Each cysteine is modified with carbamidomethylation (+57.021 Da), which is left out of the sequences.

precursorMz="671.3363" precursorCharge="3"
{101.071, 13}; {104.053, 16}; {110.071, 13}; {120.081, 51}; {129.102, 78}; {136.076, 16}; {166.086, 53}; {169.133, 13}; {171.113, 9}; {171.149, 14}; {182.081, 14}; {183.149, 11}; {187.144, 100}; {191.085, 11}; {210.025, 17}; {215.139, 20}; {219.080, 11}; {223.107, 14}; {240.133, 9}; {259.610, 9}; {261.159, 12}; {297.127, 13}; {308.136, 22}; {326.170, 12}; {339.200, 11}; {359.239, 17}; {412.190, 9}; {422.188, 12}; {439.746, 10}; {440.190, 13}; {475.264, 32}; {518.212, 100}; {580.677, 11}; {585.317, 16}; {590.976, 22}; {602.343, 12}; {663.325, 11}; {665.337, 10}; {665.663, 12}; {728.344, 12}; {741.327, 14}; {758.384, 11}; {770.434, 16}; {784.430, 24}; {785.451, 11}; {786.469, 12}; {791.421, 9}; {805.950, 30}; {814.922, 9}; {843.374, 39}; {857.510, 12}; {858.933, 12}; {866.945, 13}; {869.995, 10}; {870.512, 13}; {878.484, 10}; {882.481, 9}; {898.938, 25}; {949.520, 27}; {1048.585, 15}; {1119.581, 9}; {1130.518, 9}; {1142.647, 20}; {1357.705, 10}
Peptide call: RCSNPLDTSVKEKISMF
Match probability: 0.99
Explained intensity: 34%; Cleavages seen: 9 of 16; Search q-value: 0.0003; From protein: CTP synthase 1 (CTPS1, P17812); Position in protein: 217-233
Annotated peaks: y1 = 166.09 | y2 = 297.13 | y7 = 882.48 | y10++ = 585.32 | b4 = 518.21 | b4++ = 259.61 | b5++ = 308.14 | b6 = 728.34 | b7 = 843.37 | b7++ = 422.19 | b10 = 1130.52 | b13++ = 758.38 | b14++ = 814.92 | precursor-H2O+++ = 665.34 | precursor-NH3+++ = 665.66 | internal-PLD = 326.17 | M immonium = 104.05 | F immonium = 120.08

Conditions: Organism(s): Homo sapiens. The sample: material: prefrontal cortex, sarkosyl-insoluble filament extract; clinical group: FTLD-TDP type C; extract: sarkosyl-insoluble, chymotrypsin digest; fraction: 1. Proteolysis: chymotrypsin. Precursors were fragmented using HCD; instrument: Q Exactive Plus.